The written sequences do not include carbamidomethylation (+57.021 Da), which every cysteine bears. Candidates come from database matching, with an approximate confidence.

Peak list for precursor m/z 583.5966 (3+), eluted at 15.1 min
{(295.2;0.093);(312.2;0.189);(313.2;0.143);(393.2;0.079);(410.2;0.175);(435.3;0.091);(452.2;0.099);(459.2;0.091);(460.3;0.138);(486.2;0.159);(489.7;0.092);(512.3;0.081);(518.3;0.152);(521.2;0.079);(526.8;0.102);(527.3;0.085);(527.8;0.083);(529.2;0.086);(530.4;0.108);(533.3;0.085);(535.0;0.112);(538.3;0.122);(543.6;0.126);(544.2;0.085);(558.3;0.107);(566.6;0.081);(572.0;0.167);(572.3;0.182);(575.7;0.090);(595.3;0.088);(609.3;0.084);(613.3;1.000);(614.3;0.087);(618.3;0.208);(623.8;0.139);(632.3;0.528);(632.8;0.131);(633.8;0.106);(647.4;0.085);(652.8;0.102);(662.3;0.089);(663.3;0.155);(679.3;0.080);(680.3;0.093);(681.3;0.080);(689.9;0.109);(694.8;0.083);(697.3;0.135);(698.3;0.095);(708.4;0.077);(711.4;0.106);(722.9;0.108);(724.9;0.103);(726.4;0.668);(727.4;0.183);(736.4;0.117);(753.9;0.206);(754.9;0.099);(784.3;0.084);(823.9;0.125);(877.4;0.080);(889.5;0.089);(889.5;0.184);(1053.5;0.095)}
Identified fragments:
y2-NH3 295.2
y2 312.2
y3-NH3 410.2
b5 486.2
b9++ 512.3
y7++ 526.8
y4-H2O 595.3
y4 613.3
y4 13C 614.3
y9++ 632.3
b7-H2O 679.3
y10++ 689.9
b7 697.3
y5-H2O 708.4
y5 726.4
y5 13C 727.4
y12++ 753.9
y6 889.5
Possible identities:
1. NQGADPNYYIWDHR: secure, 99%
Modified residues: none; Elemental formula: C78H105N23O24; Calculated monoisotopic mass: 1747.7703 Da; Precursor mass error: -1.3 ppm; Intensity explained: 46%; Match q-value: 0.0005; Stretches of unproven order: N1-Q2, G3-A4, P6-N7, W11-D12, H13-R14

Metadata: organism=Saccharomyces cerevisiae. The sample: strain: BY4741; material: isolated vacuoles; genotype: vps35 deletion; time: stationary phase. For digestion, trypsin was used. Fragment masses are of low resolution, good to about 0.5 m/z.